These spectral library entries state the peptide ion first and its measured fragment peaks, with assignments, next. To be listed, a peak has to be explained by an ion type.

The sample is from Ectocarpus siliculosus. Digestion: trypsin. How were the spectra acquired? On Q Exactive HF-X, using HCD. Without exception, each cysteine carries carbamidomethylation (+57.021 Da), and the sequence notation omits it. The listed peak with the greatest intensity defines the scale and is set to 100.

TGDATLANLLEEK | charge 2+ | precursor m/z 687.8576
102.056	44	immonium E
129.103	100	y1-H2O
130.087	26	y1-NH3
147.113	41	y1
159.077	46	b2
274.103	86	b3
428.176	23	b5-H2O
745.410	28	y6
816.449	62	y7
929.534	48	y8
1030.586	43	y9
Confidence: very strong, 99%

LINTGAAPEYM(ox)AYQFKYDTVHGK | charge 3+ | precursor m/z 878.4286
188.103	11	int(NT-CO)
199.181	93	a2
204.135	10	y2
216.098	33	int(NT)
227.103	9	int(PE)
227.175	36	b2
230.114	10	int(TGA)
273.120	12	int(NTG)
344.157	20	int(NTGA)
541.309	20	y5
656.341	10	y6
819.401	19	y7
883.913	13	y14^2+
947.497	13	y8
964.963	44	y16-CH4SO^2+
996.963	100	y16^2+
1000.477	15	y17-CH4SO^2+
1032.480	35	y17^2+
1064.506	15	y19-CH4SO^2+
1094.566	18	y9
1096.515	31	y19^2+
1147.042	13	b20^2+
1172.057	10	y21-CH4SO^2+
1195.552	9	y21-NH3^2+
1204.066	15	y21^2+
1222.624	13	y10
1385.687	13	y11
1456.731	15	y12
Confidence: very strong, 99%

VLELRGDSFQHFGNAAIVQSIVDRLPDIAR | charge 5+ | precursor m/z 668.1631
359.240	20	y3
420.756	14	y7^2+
478.270	7	y8^2+
527.804	28	y9^2+
571.322	7	y5
584.345	19	y10^2+
627.862	78	y11^2+
641.831	8	b11^2+
682.887	12	y12-H2O^2+
683.381	30	y12-NH3^2+
691.892	70	y12^2+
715.364	9	b12^2+
741.426	49	y13^2+
797.969	11	y14^2+
800.898	27	b14^2+
836.416	57	b15^2+
871.935	100	b16^2+
928.479	50	b17^2+
978.015	8	b18^2+
1145.594	8	b10
Confidence: very strong, 99%